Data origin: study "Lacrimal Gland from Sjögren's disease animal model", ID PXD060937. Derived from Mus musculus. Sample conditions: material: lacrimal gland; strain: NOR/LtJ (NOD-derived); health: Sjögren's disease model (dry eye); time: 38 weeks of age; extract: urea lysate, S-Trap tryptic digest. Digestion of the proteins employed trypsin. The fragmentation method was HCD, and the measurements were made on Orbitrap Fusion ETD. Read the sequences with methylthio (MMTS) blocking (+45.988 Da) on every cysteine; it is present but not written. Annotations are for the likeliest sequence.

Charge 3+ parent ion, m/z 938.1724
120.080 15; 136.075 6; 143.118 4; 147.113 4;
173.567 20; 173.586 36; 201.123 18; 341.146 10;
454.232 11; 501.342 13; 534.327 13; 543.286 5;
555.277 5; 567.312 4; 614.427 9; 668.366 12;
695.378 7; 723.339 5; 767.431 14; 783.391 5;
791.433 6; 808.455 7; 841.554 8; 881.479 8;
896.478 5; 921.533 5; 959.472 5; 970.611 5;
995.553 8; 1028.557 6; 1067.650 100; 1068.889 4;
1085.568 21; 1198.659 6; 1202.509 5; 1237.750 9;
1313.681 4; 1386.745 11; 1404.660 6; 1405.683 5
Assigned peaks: 120.080 -> imm. F; 147.113 -> y1; 201.123 -> a2; 341.146 -> PEN internal; 454.232 -> IPEN internal; 501.342 -> y5; 534.327 -> y10(2+); 555.277 -> PN[+0.9840]GATL internal; 567.312 -> PENLI internal; 614.427 -> y6; 783.391 -> b8; 841.554 -> y8; 896.478 -> b9; 995.553 -> b10; 1067.650 -> y10; 1237.750 -> y12; 1313.681 -> b14; 1386.745 -> y13
Peptide: DIPN[+0.9840]GATLLVGGFGLCGIPENLIGALLK
Est. probability: 0.80
Could also be: n/a
Precursor neutral mass: 2811.495 Da